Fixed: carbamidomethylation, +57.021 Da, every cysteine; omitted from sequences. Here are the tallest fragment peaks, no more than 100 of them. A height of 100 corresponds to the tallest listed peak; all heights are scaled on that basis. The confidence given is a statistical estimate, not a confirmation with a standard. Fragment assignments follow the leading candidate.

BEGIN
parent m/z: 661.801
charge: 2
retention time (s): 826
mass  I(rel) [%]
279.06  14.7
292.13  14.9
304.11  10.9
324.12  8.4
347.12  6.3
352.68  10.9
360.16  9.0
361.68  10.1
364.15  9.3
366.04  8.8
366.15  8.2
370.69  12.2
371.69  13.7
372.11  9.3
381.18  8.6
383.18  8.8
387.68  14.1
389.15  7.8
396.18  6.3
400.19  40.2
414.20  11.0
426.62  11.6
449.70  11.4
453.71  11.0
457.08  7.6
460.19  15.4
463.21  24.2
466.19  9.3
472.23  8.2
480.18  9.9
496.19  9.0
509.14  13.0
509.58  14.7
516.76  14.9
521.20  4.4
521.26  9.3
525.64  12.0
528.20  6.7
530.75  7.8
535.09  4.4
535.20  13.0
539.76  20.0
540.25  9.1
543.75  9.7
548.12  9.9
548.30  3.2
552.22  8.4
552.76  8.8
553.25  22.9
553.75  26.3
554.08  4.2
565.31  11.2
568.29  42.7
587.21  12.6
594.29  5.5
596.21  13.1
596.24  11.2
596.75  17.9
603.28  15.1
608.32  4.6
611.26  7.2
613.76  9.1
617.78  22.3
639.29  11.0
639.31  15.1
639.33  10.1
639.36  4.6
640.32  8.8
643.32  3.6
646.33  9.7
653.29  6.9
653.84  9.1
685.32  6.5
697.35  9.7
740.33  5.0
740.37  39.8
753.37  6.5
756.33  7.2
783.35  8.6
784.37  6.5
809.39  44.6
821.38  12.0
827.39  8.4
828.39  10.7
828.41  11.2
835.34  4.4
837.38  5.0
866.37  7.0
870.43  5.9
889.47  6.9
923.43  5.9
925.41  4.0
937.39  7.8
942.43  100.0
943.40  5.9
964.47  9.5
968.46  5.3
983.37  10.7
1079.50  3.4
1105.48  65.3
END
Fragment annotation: 304.11: internal-TSD, 361.68: b8-H2O^2, 364.15: y3-NH3, 370.69: b8^2, 381.18: y3, 400.19: b4, 414.20: b9^2, 463.21: b10-NH3^2, 553.25: b11^2, 553.75: b11^2 isotope, 568.29: b6, 639.33: b7, 653.29: prec-NH3^2, 740.37: b8, 809.39: b9-H2O, 827.39: b9, 923.43: y9, 925.41: b10-NH3, 942.43: b10, 1079.50: y10, 1105.48: b11
Putative IDs:
1. GGERPAATSDYQA: 99%
PTMs: none | Elemental formula: C54H83N17O22 | Share of listed intensity explained: 40% | Backbone bonds with an ion: 8 of 12 | Protein: NADH dehydrogenase (CCNA_01964, A0A0H3C8M7) | Order not shown by the fragments: G1-E3, P5-A6, Q12-A13

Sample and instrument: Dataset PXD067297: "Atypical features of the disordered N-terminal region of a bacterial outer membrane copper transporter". The material is from Caulobacter vibrioides NA1000. The proteins had been digested by trypsin. Recorded on timsTOF Pro.